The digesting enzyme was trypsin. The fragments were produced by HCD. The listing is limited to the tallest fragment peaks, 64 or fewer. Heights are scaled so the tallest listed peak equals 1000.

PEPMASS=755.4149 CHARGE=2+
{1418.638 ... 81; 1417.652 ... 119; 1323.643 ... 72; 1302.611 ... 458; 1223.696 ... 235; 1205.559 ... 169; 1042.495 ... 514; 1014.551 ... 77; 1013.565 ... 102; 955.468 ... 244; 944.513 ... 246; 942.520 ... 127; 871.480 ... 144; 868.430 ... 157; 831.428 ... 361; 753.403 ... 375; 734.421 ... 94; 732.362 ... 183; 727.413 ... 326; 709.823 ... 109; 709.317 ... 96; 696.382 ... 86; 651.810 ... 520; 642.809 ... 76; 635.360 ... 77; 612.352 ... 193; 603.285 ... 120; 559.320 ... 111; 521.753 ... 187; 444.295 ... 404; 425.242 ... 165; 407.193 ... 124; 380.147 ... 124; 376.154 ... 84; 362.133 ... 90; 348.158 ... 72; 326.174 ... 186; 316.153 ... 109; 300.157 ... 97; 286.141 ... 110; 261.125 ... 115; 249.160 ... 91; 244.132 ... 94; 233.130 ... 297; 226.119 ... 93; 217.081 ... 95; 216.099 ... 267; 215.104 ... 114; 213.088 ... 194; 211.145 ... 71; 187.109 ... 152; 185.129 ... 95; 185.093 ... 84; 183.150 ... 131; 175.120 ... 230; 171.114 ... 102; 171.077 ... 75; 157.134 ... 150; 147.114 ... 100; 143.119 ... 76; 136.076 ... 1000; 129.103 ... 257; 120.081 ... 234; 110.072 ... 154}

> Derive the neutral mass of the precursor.
With 1.00728 as the proton mass, (m/z − 1.00728) × 2 = 1508.815 Da.

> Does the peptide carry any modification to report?
No, nothing to report.

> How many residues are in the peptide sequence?
The peptide is 15 residues long.

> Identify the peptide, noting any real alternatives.
SGAAPLAAHVEAFLR
Estimated probability: 99%
Lower-ranked matches: none

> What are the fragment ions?
110.07 (imm. H), 120.08 (imm. F), 175.12 (y1), 216.10 (b3), 612.35 (y11^2), 635.36 (y5), 734.42 (y6), 871.48 (y7), 942.52 (y8), 1013.57 (y9), 1223.70 (y11)

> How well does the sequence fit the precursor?
Calculation gives m/z 755.4123, hence an error of +3.5 ppm.